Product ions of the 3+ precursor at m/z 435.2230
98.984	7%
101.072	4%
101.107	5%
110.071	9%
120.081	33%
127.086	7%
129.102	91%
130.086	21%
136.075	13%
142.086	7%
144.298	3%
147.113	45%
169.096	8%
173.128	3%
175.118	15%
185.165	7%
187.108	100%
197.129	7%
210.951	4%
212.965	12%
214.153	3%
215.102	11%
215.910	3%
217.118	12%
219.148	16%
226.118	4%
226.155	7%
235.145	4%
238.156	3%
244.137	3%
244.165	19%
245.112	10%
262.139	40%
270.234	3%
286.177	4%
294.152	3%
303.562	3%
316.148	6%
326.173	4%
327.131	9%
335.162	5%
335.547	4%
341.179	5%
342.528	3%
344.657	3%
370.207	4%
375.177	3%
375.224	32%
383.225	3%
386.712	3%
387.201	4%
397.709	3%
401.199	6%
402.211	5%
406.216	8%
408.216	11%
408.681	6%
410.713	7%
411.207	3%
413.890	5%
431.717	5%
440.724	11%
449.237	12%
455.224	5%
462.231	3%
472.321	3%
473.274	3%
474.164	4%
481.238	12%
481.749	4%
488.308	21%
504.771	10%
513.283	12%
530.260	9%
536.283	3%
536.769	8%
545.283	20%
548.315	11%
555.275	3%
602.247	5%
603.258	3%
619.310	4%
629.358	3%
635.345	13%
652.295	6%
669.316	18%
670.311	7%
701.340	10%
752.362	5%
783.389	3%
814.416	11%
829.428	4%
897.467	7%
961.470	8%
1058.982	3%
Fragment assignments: y1+ 147.11 | y2+ 262.14 | y3+ 375.22 | y4+ 488.31 | y5+ 635.35 | y8+ 961.47 | y8++ 481.24 | y9++ 545.28 | b2+ 215.10 | b5+ 555.28 | b6+ 669.32 | b6++ 335.16 | b7++ 408.68 | y1-H2O+ 129.10 | y1-NH3+ 130.09 | y2-NH3+ 245.11 | y8-CH4SO+ 897.47 | y8-CH4SO++ 449.24 | y9-CH4SO++ 513.28 | y9-H2O++ 536.28 | y9-NH3++ 536.77 | b3-NH3+ 326.17 | b6-NH3+ 652.30 | a2+ 187.11 | parent-CH4SO+++ 413.89 | int(KP) 226.16 | int(PDN) 327.13 | int(KPD) 341.18 | int(KPDN) 455.22 | int(PDNM(+15.99)) 474.16 | imm K 101.11
Leading candidate: DVKPDNM(+15.99)LLDK (prob. 99%)
Elemental formula: C55H94N14O20S
Calculated monoisotopic mass: 1302.6490 Da
Explained intensity: 57%
Cleavages seen: 8 of 10
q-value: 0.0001
Observed mass: 1302.647 Da

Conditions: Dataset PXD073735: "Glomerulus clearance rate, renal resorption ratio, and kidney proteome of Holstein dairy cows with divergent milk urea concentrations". The sample was obtained from Bos taurus. Sample details: strain: German Holstein; material: kidney cortex and medulla; medium: total mixed ration, 15% crude protein. The proteins had been digested by trypsin. Measured on Q Exactive HF.